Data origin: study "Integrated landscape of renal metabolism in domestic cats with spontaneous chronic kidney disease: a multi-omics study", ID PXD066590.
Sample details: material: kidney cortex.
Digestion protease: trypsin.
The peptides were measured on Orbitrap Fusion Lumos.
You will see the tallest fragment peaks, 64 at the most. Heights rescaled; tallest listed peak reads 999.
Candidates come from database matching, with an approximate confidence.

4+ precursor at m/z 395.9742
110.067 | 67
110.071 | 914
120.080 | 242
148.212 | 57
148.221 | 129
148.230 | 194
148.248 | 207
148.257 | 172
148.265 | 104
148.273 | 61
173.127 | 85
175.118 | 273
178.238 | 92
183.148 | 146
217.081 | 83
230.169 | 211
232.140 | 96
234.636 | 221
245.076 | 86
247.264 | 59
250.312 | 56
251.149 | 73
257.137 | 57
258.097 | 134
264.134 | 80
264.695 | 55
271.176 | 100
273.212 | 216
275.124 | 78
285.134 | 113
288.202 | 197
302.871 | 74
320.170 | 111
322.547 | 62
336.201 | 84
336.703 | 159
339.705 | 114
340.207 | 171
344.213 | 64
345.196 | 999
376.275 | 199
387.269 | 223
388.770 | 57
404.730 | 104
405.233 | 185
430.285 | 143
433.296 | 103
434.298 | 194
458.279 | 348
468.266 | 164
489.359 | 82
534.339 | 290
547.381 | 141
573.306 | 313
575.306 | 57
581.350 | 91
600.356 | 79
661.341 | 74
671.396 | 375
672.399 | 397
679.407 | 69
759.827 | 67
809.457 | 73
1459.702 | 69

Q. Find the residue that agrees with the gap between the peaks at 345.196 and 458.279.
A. The observed gap, 113.083, agrees with the residue mass of leucine or isoleucine (L/I), 113.084.

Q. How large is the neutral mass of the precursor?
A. Result 1579.868 Da; calc: (m/z − 1.00728) × 4.

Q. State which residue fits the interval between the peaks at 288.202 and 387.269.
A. That is a gap of 99.067, so it matches valine (V) (residue mass 99.068).

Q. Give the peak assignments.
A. 175.118 y1 +R; 288.202 y2 +L; 387.269 y3 +V; 534.339 y4 +F; 671.396 y5 +H; 336.201 y5^2+; 404.730 y6^2+ +H; 345.196 b1 +[TMT6plex]-D; 458.279 b2 +L; 573.306 b3 +D; 271.176 y2-NH3; 430.285 a2; 251.149 int LH; 257.137 int HF-CO; 275.124 int HH; 285.134 int HF; 110.071 immonium H; 120.080 immonium F; 230.169 whole tag

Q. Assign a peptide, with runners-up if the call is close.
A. [TMT6plex]-DLDSLHHFVLR
Conf.: 99%

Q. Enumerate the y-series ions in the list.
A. y1, y2, y3, y4, y5 and y6.

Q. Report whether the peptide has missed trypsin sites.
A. No, none.

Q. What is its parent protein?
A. protein disulfide-isomerase (TXNDC5, A0ABI7XHH0), residues 418 to 428.